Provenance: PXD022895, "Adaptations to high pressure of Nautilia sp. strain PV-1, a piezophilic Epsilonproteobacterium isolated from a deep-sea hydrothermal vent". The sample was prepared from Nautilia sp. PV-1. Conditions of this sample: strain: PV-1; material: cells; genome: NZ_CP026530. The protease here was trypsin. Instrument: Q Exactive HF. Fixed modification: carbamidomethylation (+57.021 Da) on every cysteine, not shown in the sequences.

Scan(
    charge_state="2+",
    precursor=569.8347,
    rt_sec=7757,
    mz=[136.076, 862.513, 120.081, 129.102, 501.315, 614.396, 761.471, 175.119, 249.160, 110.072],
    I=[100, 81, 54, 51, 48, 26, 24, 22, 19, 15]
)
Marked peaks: imm. F at 120.081, imm. Y at 136.076, y1 at 175.119, a2 at 249.160, y4 at 501.315, y5 at 614.396, y6 at 761.471, y7 at 862.513
Peptide call: IYTFLVINR
ID confidence: confident, 99%
Theoretical neutral mass: 1137.6546 Da; Precursor mass error: +0.2 ppm; Bonds covered: 5 of 8; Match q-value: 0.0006